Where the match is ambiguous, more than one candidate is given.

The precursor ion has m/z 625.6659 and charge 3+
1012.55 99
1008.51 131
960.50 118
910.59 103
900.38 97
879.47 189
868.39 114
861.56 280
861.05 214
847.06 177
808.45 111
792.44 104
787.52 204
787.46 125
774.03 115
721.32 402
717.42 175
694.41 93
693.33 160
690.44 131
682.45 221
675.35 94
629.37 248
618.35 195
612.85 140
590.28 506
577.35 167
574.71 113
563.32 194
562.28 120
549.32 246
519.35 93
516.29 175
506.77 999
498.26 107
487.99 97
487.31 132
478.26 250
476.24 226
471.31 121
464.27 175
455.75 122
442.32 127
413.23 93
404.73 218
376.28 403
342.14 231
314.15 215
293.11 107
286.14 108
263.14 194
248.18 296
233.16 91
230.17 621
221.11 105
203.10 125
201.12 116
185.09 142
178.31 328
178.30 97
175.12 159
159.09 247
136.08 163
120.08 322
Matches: {"[TMT6plex]-VIHDNFGIVEGLMTT": "confident"}
PTMs: a TMT 6/10/11-plex tag on the N-terminus
Formula: C81[13C]4H136N19[15N]O25S
Calculated mass: 1873.9811 Da
Share of listed intensity explained: 29%
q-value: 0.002
Neutral mass: 1873.976 Da
Termini: one end was not made by the enzyme
Order not shown by the fragments: V1-I2, H3-D4, E10-M13
Fragment ions:
m/z 221.11: y2
m/z 442.32: b2
m/z 694.41: b4
m/z 808.45: b5
m/z 404.73: b5++
m/z 478.26: b6++
m/z 1012.55: b7
m/z 506.77: b7++
m/z 563.32: b8++
m/z 612.85: b9++
m/z 203.10: y2-H2O
m/z 498.26: b7-NH3++
m/z 286.14: internal VEG
m/z 120.08: imm. F
m/z 230.17: cleaved tag

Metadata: The material is from Mus musculus. Experimental condition: material: jejunal tissue. enzyme=trypsin. The mass spectrometer used was Orbitrap Fusion Lumos, with HCD as the fragmentation method.